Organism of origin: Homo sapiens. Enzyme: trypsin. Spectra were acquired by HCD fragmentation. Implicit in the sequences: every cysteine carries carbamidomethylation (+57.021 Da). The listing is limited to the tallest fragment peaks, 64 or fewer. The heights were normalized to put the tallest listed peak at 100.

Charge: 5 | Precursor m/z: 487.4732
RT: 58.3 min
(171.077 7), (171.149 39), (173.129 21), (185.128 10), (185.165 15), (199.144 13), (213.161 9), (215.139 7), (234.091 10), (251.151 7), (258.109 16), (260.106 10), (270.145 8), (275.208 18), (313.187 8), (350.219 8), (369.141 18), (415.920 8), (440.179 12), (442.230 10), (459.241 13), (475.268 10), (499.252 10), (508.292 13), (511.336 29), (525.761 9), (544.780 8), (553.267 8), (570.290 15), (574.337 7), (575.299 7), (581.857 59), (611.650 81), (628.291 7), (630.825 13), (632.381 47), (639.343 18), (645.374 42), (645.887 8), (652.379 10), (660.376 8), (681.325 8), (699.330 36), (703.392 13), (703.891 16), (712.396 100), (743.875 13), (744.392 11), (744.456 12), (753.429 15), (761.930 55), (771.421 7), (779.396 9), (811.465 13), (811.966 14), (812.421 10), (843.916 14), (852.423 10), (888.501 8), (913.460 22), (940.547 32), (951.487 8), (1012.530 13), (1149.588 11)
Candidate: ALQEGAEIVVCTPGRLIDHVKK
Certainty: secure, 99%
Lower-ranked matches: n/a
Chemical formula: C106H181N31O32S
Share of listed intensity explained: 54%
Protein match: ATP-dependent RNA helicase DDX42 (DDX42, Q86XP3)
Location: 372-393
Protein's organism: Homo sapiens
Measured neutral mass: 2432.330 Da
Marked peaks: 171.149 is internal-VV-CO | 185.128 is b2 | 185.165 is internal-IV-CO | 199.144 is internal-VV | 213.161 is internal-IV | 258.109 is internal-QE | 260.106 is internal-VC | 275.208 is y2 | 313.187 is b3 | 442.230 is b4 | 475.268 is y12+++ | 499.252 is b5 | 508.292 is y13+++ | 511.336 is y4 | 553.267 is b6-NH3 | 570.290 is b6 | 581.857 is y10++ | 632.381 is y11++ | 652.379 is internal-PGRLID | 681.325 is b7-H2O | 699.330 is b7 | 703.392 is y12-H2O++ | 703.891 is y12-H2O++ isotope | 712.396 is y12++ | 761.930 is y13++ | 811.465 is y14++ | 811.966 is y14++ isotope | 812.421 is b8